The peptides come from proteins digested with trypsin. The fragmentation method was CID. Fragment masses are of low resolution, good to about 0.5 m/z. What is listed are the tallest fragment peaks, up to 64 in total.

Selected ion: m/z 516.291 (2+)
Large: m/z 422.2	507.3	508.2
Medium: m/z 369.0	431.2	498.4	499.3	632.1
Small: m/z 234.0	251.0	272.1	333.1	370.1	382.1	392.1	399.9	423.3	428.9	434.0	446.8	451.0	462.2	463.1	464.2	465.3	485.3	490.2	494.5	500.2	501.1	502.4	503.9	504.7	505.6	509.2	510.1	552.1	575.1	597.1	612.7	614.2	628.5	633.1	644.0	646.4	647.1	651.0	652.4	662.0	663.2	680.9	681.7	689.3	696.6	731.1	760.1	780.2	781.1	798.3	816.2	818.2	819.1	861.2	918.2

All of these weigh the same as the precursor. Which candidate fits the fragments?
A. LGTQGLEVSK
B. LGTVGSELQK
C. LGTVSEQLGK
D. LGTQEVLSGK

The peptide is LGTQGLEVSK (A).

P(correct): 0.99
Assigned peaks:
- y2, 234.0
- y3, 333.1
- y8-H2O^2+, 422.2
- y8^2+, 431.2
- y4, 462.2
- y4 13C, 463.1
- p-H2O^2+, 507.3
- y5, 575.1
- y6-H2O, 614.2
- y6, 632.1
- y6 13C, 633.1
- b8-H2O, 780.2
- b8-H2O 13C, 781.1